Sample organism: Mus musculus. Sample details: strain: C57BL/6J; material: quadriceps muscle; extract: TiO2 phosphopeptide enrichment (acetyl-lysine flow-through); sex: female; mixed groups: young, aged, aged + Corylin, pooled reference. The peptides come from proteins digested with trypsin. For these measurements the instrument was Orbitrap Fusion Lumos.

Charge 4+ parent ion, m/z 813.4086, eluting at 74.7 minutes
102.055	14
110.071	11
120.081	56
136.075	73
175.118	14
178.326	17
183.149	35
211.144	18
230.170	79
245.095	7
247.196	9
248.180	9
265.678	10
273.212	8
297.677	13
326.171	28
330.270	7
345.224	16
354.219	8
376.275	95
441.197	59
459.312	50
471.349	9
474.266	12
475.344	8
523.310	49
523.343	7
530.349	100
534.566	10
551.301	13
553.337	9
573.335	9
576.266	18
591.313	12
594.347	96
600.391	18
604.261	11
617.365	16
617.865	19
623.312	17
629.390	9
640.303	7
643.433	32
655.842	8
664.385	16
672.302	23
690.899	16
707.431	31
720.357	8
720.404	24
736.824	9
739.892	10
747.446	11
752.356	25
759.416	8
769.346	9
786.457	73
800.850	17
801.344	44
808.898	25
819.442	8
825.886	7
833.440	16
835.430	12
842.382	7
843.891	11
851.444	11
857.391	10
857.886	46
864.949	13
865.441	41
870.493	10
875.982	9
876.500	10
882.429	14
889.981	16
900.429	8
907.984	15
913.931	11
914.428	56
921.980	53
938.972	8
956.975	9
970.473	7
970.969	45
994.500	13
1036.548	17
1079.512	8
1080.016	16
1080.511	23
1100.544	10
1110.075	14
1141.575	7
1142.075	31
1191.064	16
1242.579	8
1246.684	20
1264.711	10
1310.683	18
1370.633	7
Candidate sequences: {"(+229.16)-RRSLGDM(+15.99)S(+79.97)DEELLLPIDDYLAM(+15.99)K(+229.16)": "leaning, 65%", "(+229.16)-RRS(+79.97)LGDM(+15.99)SDEELLLPIDDYLAM(+15.99)K(+229.16)": "doubtful, 35%"}
Positional isomers that this scan does not fully resolve.
Protein's organism: Mus musculus
Matched peaks for the leading candidate: [(102.055, "Imm-E"), (136.075, "Imm-Y"), (183.149, "LP-CO internal"), (211.144, "LP internal"), (230.170, "cleaved tag"), (265.678, "y3-CH4SO 2+"), (297.677, "y3 2+"), (326.171, "PID internal"), (354.219, "y4 2+"), (376.275, "y1"), (441.197, "PIDD internal"), (459.312, "y2-CH4SO"), (523.310, "y2"), (530.349, "y3-CH4SO"), (534.566, "b11 3+"), (594.347, "y3"), (604.261, "PIDDY internal"), (623.312, "b9-H3PO4 2+"), (643.433, "y4-CH4SO"), (655.842, "y9 2+"), (672.302, "b9 2+"), (707.431, "y4"), (736.824, "b10 2+"), (752.356, "b11-H3PO4 2+"), (801.344, "b11 2+"), (808.898, "p-H2O 4+"), (857.886, "b12 2+"), (865.441, "b13-H3PO4 2+"), (870.493, "y5"), (914.428, "b13 2+"), (921.980, "b14-H3PO4 2+"), (970.969, "b14 2+"), (1036.548, "y7-CH4SO"), (1100.544, "y7"), (1142.075, "b18-H3PO4 2+"), (1191.064, "b18 2+"), (1246.684, "y9-CH4SO"), (1310.683, "y9")]